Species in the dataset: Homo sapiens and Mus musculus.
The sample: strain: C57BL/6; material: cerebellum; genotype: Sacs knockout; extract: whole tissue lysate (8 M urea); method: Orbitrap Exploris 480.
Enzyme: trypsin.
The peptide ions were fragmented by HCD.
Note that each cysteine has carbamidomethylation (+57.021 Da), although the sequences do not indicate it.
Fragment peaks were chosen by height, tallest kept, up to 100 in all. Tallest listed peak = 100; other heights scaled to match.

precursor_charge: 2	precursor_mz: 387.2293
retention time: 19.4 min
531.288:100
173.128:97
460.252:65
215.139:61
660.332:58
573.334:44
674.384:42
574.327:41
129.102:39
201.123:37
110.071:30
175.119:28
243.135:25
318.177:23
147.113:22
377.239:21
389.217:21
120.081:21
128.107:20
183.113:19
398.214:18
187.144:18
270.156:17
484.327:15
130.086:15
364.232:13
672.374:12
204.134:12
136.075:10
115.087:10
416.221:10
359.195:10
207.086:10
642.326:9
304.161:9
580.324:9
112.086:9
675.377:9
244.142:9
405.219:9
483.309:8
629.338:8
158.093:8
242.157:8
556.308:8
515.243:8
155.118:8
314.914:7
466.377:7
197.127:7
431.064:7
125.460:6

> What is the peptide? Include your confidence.
  VTLAANGK, near certain, 99%

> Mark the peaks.
y1: 147.113
y2: 204.134
y3: 318.177
y4: 389.217
y5: 460.252
y6: 573.334
y7: 674.384
b2: 201.123
y1-H2O: 129.102
y1-NH3: 130.086
y6-NH3: 556.308
b2-H2O: 183.113
a2: 173.128

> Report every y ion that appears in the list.
y1, y2, y3, y4, y5, y6 and y7.

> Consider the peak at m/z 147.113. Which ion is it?
m/z 147.113 is y1: the last residue (K), charge 1+.

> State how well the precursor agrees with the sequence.
m/z (calc) = 387.2294; error = -0.3 ppm.